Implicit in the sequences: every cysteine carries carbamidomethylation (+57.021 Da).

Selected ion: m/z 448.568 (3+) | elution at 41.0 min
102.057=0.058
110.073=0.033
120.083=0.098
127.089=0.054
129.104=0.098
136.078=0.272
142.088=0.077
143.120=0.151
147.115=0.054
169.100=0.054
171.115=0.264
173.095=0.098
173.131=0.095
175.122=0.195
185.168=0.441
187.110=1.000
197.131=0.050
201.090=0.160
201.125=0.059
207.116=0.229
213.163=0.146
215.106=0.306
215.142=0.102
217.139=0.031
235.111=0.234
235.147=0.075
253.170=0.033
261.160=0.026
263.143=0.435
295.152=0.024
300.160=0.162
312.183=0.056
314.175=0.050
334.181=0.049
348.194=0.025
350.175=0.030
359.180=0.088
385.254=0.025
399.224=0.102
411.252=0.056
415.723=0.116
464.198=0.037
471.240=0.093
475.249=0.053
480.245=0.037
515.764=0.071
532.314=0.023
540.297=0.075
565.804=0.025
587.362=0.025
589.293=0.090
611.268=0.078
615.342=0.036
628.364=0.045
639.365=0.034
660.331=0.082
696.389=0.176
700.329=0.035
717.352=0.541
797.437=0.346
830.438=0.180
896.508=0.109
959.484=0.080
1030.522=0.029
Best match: DVVAEIGANYHR
Match probability: 0.99
Modifications: none | Monoisotopic mass: 1342.6630 Da | Matched intensity: 54% | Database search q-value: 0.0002 | Protein: Coproporphyrin III ferrochelatase (hemH, A0A2X0R689) | Position in protein: 273-284
Identified fragments:
187.110	a2
717.352	y6
215.106	b2
136.078	immonium Y
171.115	VA internal
175.122	y1
830.438	y7
300.160	VAE internal
201.090	AE internal
143.120	VA-CO internal
415.723	y7++
173.095	AE-CO internal
471.240	y8-H2O++
589.293	y4
359.180	y6++
660.331	y5
959.484	y8
515.764	y9++
102.057	immonium E
312.183	y2
475.249	y3
314.175	b3
480.245	y8++
700.329	y6-NH3
110.073	immonium H
1030.522	y9
295.152	y4++
Probable second peptide in the scan: LVAYVTGVEHVR, 3+, precursor 448.26. Ions: b2 213.163, y3 411.252, y4 540.297, y5 639.365, y6 696.389, y7 797.437, y8 896.508

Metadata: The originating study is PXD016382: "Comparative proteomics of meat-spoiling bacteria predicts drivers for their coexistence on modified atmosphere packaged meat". Sample conditions: material: bacterial cells; medium: meat simulation medium; time: exponential growth phase. Protein digestion was performed with trypsin. The mass spectrometer used was Q Exactive HF-X, with HCD as the fragmentation method.